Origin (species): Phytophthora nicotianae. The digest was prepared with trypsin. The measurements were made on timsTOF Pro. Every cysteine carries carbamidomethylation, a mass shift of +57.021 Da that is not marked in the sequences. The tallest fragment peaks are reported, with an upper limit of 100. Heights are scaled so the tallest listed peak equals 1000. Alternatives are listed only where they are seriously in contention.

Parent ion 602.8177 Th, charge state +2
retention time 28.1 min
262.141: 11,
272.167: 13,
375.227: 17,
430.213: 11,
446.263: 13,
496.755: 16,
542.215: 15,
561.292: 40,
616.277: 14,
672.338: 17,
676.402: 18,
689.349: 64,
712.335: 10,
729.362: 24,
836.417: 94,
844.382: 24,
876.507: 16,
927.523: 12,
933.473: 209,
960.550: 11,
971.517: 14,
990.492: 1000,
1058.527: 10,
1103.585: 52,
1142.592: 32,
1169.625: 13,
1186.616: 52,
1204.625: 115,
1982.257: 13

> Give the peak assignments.
262.14 → y2
272.17 → b3
375.23 → y3
430.21 → internal GPFQ
446.26 → y4
561.29 → y5
672.34 → internal PFQDAL
689.35 → y6
836.42 → y7
933.47 → y8
990.49 → y9
1058.53 → b10
1103.59 → y10
1204.63 → parent

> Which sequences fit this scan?
TIGPFQDALDK - 99%

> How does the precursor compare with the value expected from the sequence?
Calculated m/z: 602.8141; error: +6.1 ppm.

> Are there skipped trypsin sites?
None present.

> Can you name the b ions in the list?
b3 and b10.

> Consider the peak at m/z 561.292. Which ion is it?
What appears at m/z 561.292 is y5, namely the last 5 residues (DALDK), charge 1+.